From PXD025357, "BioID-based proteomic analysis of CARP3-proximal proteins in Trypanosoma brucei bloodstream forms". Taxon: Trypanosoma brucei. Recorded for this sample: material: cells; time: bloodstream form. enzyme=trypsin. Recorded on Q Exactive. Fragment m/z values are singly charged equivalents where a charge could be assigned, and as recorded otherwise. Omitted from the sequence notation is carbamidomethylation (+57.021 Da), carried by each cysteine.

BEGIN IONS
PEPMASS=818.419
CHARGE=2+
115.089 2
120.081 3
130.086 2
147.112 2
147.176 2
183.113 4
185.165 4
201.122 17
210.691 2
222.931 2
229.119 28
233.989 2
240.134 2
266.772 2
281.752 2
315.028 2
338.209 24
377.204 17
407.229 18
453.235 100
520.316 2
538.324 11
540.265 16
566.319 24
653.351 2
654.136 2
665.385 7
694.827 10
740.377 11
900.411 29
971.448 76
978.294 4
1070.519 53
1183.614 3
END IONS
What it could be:
  [Gln->pyro-Glu]-QLLDIVACSLYTEK	99%
Modified residues: cyclisation to pyroglutamate on the N-terminus
Elemental formula: C73H118N16O24S
Calculated mass: 1634.8226 Da
Bond coverage: 10 of 13
Protein match: Heat shock protein, mitochondrial, putative (Tb11.02.0250, Q386P5)
Residues: 125-138
Observed mass: 1634.823 Da
Identified fragments: 130.09: y(1)-NH3, 147.11: y(1), 183.11: int(SL-H2O), 201.12: int(SL), 229.12: int(LD), 338.21: b(3), 377.20: y(3), 453.24: b(4), 538.32: a(5), 540.27: y(4), 566.32: b(5), 653.35: y(5), 665.39: b(6), 740.38: y(6), 900.41: y(7), 971.45: y(8), 1070.52: y(9), 1183.61: y(10)